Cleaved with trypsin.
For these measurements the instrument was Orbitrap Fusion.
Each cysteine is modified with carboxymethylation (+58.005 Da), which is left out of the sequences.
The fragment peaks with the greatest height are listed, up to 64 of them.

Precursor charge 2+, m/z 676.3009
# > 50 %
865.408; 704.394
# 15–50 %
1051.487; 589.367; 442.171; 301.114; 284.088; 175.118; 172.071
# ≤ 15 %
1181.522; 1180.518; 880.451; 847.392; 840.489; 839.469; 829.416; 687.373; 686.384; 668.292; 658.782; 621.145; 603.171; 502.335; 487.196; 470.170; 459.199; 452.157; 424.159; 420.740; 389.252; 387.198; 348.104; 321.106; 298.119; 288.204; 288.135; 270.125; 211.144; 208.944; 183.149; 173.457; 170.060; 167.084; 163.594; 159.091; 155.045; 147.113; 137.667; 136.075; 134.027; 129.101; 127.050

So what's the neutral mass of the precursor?
Evaluating 2 × (m/z − 1.00728) gives 1350.587 Da.

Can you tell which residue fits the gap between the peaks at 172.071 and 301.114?
The distance between the peaks is 129.043, which fits the residue mass of glutamate (E), 129.043.

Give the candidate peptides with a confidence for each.
GNEWCN(deam)SLTIR (confidence 0.99)

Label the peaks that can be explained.
175.118 → y1
288.204 → y2
389.252 → y3
502.335 → y4
589.367 → y5
704.394 → y6
865.408 → y7
1051.487 → y8
1180.518 → y9
172.071 → b2
301.114 → b3
487.196 → b4
686.384 → y6-H2O
687.373 → y6-NH3
847.392 → y7-H2O
155.045 → b2-NH3
284.088 → b3-NH3
470.170 → b4-NH3
459.199 → a4
159.091 → immonium W
1181.522 → y9 13C

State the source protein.
Envelope glycoprotein (env, Q60589), residues 211 to 221 (not unique: other genes encoding it, 4).

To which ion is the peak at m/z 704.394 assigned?
The peak at m/z 704.394 is y6: the last 6 residues (NSLTIR), charge 1+.

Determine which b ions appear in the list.
b2, b3 and b4.

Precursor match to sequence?
The expected m/z is 676.3010, making the error -0.1 ppm.